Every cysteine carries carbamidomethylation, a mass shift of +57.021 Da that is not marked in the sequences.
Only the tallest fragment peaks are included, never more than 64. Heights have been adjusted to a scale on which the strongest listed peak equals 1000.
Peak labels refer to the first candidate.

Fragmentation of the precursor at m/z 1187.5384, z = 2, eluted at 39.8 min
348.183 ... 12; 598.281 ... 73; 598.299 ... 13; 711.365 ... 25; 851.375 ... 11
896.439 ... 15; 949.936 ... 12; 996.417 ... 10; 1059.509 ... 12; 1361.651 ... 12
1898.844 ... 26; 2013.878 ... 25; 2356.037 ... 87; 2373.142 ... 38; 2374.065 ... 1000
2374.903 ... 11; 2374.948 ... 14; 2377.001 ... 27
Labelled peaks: 348.183 -> y4; 598.281 -> y6; 711.365 -> y7; 896.439 -> y9; 949.936 -> y17++; 996.417 -> b8-NH3; 1059.509 -> y10; 1361.651 -> y13; 1898.844 -> y17; 2013.878 -> y18; 2374.065 -> precursor
Proposed peptide: FVNDPYNYNSTYNAISYSGGK
Posterior probability: 90%
Runners-up: n/a
PTMs: none | Elemental formula: C107H148N26O36 | Calculated mass: 2373.0550 Da | Error: +3.1 ppm | Matched intensity: 86% | Cleavages seen: 8 of 20 | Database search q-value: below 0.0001 | Observed mass: 2373.062 Da | Order not fixed by the main ion series: F1-N3, P5-Y8, N9-T11, N13-A14, S16-Y17, S18-K21

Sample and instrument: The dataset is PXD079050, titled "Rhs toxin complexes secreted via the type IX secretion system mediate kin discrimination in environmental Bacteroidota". Organism: Chryseobacterium nematophagum. Recorded for this sample: material: culture supernatant (secreted proteins); genotype: wild type; time: overnight culture; extract: TCA precipitation. Digested with trypsin. The peptides were measured on timsTOF HT.